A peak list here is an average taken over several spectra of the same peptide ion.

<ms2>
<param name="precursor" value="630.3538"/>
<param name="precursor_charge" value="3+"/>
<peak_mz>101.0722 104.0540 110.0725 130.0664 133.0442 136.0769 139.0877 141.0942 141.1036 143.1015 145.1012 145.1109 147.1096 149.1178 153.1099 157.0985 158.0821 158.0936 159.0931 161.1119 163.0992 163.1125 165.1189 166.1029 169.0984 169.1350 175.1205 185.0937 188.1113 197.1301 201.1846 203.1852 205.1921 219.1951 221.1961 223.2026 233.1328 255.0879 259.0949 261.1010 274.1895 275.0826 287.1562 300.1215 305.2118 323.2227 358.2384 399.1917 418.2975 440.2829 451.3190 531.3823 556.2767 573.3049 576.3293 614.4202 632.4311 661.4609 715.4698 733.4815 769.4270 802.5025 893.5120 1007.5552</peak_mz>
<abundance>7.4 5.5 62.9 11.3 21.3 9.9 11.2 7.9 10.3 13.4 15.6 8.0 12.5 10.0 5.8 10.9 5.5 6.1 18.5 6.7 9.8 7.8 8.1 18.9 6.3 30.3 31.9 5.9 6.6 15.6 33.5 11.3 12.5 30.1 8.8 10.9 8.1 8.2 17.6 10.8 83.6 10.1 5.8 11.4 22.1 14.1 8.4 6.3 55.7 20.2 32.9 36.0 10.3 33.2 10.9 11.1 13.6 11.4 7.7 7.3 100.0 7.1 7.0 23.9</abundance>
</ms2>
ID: [+304.2054]-LLTTC[+57.0215]NIPVPSDVR
Confidence: 99%
Mods: an iTRAQ 8-plex tag on the N-terminus and carbamidomethylation on C5
Elemental formula: C75[13C]7H141N22[15N]O25S
Share of listed intensity explained: 45%
Marked peaks:
ion	m/z
immonium C(cam)	133.0442
y1-NH3	158.0936
y1	175.1205
y2	274.1895
y5^2	287.1562
int(PSD)	300.1215
tag ion	305.2118
int(VPSD)	399.1917
b1	418.2975
b2	531.3823
y5-NH3	556.2767
y5	573.3049
b3-H2O	614.4202
b3	632.4311
b4-H2O	715.4698
b4	733.4815
y7	769.4270
b5	893.5120
b6	1007.5552

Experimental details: Derived from Escherichia coli. The fragments were produced by HCD.